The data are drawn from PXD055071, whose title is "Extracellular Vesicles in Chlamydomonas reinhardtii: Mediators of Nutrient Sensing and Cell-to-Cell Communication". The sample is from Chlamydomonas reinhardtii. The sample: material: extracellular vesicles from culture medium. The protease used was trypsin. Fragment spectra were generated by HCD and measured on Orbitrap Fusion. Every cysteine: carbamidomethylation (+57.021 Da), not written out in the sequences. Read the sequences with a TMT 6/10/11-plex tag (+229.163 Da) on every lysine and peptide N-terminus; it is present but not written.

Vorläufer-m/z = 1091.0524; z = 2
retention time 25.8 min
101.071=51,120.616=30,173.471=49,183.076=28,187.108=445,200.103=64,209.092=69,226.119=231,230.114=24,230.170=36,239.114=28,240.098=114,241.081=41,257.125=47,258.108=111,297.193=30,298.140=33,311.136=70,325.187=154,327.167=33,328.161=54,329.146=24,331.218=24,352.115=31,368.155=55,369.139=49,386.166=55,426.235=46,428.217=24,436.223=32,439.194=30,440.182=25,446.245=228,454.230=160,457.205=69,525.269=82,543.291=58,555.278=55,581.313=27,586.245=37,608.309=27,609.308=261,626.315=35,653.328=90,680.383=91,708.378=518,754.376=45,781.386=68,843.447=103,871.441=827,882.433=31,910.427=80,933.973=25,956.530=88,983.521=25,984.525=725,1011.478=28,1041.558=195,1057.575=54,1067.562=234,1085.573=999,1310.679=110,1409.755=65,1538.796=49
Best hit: TDYVYITPQVEAQQEPA, almost certain, 99%
PTMs: only the fixed ones | Calculated mass: 2180.0840 Da | Error: +2.9 ppm | Bond coverage: 11 of 16 | Protein match: Peptidase M11 gametolysin domain-containing protein (CHLRE_09g396772v5, A0A2K3DEM9) | Taxon: Chlamydomonas reinhardtii | Neutral mass: 2180.090 Da | Peptide ends: one end was not made by the enzyme
Explained peaks: 1085.573: b7, 871.441: b5, 984.525: b6, 708.378: b4, 187.108: y2, 609.308: b3, 1067.562: b7-H2O, 226.119: int(PQ), 446.245: b2, 454.230: int(PQVE), 325.187: int(PQV), 240.098: int(QE-H2O), 258.108: int(QE), 1310.679: b9, 843.447: a5, 680.383: a4, 653.328: int(PQVEAQ), 956.530: a6, 525.269: int(PQVEA), 311.136: int(EAQ-H2O), 457.205: int(EAQQ), 1409.755: b10, 200.103: int(AQ), 368.155: int(QQE-H2O), 386.166: int(QQE), 328.161: int(AQQ), 1057.575: a7, 101.071: imm. Q, 1538.796: b11, 257.125: int(QQ), 426.235: int(TPQV), 230.170: tag ion, 327.167: int(TPQ), 298.140: y3-H2O, 581.313: a3, 230.114: int(QE-CO), 331.218: b1, 428.217: int(QVEA), 329.146: int(EAQ)